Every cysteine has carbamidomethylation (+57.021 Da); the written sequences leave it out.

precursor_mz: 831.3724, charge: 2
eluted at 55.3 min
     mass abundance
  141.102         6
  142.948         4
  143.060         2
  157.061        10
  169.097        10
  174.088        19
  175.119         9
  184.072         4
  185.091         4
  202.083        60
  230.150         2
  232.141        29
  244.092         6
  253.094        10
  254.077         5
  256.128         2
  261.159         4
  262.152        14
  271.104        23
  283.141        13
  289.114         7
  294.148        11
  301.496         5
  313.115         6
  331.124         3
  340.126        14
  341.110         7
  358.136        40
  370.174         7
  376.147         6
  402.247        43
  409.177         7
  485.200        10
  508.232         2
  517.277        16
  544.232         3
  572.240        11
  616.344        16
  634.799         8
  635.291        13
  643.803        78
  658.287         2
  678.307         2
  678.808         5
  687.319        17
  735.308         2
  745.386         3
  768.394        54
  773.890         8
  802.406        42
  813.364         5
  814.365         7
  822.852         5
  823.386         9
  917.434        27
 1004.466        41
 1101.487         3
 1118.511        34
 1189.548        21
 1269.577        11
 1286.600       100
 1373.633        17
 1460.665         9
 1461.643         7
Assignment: NSSSPANSDGEVDGIGR
Conf.: 99%
Molecular formula: C64H104N22O30
Calculated monoisotopic mass: 1660.7289 Da
Protein: Zinc finger C3H1-type containing (ZFC3H1, A0A8V0YAQ2)
Residues whose order the peaks leave open: N1-S2, G14-I15
Assigned peaks: {"141.102": "internal PA-CO", "169.097": "internal PA", "174.088": "a2", "175.119": "y1", "184.072": "b2-H2O", "185.091": "internal SP", "202.083": "b2", "232.141": "y2", "256.128": "internal SPA", "271.104": "b3-H2O", "283.141": "internal PAN", "289.114": "b3", "358.136": "b4-H2O", "370.174": "internal SPAN", "376.147": "b4", "402.247": "y4", "485.200": "internal PANSD", "517.277": "y5", "544.232": "b6", "616.344": "y6", "634.799": "y13-H2O^2", "635.291": "y13-NH3^2", "643.803": "y13^2", "658.287": "b7", "678.808": "y14-NH3^2", "687.319": "y14^2", "745.386": "y7", "802.406": "y8", "917.434": "y9", "1004.466": "y10", "1101.487": "y11-NH3", "1118.511": "y11", "1189.548": "y12", "1269.577": "y13-NH3", "1286.600": "y13", "1373.633": "y14", "1460.665": "y15"}

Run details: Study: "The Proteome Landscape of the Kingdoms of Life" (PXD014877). The sample: organism: Gallus gallus; fraction: high-pH fraction 7. The proteins had been digested by trypsin. These are HCD spectra acquired on Q Exactive.